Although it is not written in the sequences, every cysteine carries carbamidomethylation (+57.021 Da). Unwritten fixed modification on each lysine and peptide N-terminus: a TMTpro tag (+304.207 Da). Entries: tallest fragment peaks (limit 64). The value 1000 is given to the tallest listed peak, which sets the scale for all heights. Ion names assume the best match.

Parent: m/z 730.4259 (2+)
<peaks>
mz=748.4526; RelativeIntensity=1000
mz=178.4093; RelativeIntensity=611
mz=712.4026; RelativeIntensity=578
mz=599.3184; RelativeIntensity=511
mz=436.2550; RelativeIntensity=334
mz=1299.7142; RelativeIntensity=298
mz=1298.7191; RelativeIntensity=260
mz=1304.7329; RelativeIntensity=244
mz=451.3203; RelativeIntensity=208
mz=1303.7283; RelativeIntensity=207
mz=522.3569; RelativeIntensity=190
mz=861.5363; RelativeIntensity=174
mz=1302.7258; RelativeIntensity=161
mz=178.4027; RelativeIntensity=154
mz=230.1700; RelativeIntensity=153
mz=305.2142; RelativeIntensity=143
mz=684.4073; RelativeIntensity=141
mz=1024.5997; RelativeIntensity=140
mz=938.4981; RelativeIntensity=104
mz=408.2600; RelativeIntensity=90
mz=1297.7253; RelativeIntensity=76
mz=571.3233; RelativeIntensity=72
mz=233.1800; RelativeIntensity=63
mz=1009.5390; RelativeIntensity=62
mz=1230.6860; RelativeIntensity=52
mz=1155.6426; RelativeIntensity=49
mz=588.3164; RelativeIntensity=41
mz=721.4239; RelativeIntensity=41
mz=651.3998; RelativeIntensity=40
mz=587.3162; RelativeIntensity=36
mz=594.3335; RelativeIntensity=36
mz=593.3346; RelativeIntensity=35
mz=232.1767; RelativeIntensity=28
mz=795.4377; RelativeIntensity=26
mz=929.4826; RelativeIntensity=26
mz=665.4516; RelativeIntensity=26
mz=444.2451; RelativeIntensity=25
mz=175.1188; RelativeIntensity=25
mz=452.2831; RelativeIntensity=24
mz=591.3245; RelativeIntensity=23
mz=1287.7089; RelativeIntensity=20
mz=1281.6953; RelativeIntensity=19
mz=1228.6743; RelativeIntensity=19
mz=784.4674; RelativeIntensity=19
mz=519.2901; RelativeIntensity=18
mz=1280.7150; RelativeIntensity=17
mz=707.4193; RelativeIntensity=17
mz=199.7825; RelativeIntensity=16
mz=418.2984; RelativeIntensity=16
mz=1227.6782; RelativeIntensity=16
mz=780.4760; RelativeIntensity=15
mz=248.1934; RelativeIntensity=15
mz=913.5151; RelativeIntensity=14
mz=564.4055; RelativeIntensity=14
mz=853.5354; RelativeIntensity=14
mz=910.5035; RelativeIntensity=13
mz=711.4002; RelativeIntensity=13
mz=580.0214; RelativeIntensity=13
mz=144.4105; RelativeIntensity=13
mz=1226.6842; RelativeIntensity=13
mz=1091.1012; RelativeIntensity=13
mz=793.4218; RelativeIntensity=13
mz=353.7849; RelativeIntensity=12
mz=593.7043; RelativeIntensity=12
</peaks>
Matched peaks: y1 (451.3203); y2 (522.3569); y3 (651.3998); y4 (748.4526); y5 (861.5363); y6 (1024.5997); b1 (436.2550); b2 (599.3184); b3 (712.4026); b5 (938.4981); b6 (1009.5390); a1 (408.2600); a2 (571.3233); a3 (684.4073); a5 (910.5035); p-H2O^2 (721.4239); tag ion (305.2142)
Best candidate: MYLPEAK (0.99)
Modified residues: only the fixed ones
Formula: C55[13C]14H112N10[15N]4O17S
Share of listed intensity explained: 56%
Protein match: Cleavage and polyadenylation specificity factor subunit 1 (CPSF1, Q10570)
Peptide ends: one end was not made by the enzyme
Order not shown by the fragments: none

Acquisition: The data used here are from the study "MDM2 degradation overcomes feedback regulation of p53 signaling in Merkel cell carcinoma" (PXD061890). The sample is from Homo sapiens. Proteins were digested with trypsin. The spectra come from Orbitrap Fusion Lumos, and fragmentation was by HCD.